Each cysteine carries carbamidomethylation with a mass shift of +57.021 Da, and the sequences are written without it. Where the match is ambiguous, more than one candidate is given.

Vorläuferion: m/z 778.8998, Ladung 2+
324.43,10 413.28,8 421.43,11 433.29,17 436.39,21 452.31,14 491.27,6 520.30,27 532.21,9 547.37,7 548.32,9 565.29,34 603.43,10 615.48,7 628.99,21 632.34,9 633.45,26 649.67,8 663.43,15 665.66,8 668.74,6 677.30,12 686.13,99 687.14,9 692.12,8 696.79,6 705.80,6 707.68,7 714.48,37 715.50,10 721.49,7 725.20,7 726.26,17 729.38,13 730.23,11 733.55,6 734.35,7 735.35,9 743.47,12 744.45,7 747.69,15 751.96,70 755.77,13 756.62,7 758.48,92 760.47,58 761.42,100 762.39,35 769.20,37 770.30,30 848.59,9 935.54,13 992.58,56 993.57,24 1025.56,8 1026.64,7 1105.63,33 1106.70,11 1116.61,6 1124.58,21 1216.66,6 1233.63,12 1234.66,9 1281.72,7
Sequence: SVHQLGSNMAVSQAK
Confidence: near certain, 99%
Modified residues: none | Elemental formula: C64H109N21O22S | Calculated monoisotopic mass: 1555.7777 Da | Precursor mass error: +4.7 ppm | Intensity explained: 33% | Source protein: Zinc finger ZZ-type and EF-hand domain-containing protein 1 (Zzef1, Q5SSH7) | Protein positions: 1226-1240 | Order not shown by the fragments: S12-K15
Peak identities: y13^2 686.13; y10 992.58; b5 565.29; y11 1105.63; y10 isotope 993.57; b11 1124.58; y4 433.29; b4 452.31; y9 935.54; y12 1233.63; y11 isotope 1106.70; y6 603.43; y14^2 735.35; y5 532.21; b5-17 548.32; y8 848.59; y12 isotope 1234.66; b10 1025.56; b5-18 547.37; y7 734.35; y12-17 1216.66

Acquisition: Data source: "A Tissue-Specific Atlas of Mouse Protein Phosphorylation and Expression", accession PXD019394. Sample origin: Mus musculus. Sample details: run type: fraction series; material: brain; extract: whole proteome, in-gel tryptic digest; fraction: 2. Peptides were produced with trypsin as the protease. Acquisition: CID on LTQ Orbitrap. Fragments were measured at unit resolution, so match them within 0.5 m/z.